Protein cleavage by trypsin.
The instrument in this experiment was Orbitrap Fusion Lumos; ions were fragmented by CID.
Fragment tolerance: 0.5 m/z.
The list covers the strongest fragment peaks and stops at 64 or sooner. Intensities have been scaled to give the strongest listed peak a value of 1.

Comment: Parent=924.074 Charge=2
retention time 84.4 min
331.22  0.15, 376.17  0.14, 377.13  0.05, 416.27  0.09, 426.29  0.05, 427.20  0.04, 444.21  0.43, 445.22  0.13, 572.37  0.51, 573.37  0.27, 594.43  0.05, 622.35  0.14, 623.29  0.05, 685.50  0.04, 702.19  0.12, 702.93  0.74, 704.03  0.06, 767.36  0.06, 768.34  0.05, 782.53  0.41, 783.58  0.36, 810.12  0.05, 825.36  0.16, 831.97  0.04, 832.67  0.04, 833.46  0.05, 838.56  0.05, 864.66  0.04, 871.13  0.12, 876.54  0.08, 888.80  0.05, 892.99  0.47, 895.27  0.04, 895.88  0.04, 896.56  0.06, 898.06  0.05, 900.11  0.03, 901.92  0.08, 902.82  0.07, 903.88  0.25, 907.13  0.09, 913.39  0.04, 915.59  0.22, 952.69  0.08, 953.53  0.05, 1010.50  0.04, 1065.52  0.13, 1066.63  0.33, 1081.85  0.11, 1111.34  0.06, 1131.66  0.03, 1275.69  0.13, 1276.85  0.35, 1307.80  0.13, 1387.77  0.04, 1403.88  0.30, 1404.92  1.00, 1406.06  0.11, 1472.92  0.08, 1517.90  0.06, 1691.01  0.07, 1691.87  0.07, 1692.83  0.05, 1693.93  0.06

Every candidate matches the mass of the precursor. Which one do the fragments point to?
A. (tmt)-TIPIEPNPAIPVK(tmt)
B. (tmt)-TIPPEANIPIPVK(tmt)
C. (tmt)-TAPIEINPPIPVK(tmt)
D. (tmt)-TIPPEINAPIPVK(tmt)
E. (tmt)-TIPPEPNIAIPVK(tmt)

B

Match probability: 99%
Annotation: 376.17 (y1 +K(tmt)), 572.37 (y3 +PV), 685.50 (y4 +I), 782.53 (y5 +P), 1403.88 (y11), 702.93 (y11^2), 331.22 (b1 +(tmt)-T), 444.21 (b2 +I), 767.36 (b5 +PPE), 838.56 (b6 +A), 952.69 (b7 +N), 1065.52 (b8 +I), 1275.69 (b10 +PI), 426.29 (b2-18), 416.27 (a2), 445.22 (b2 isotope), 953.53 (b7 isotope)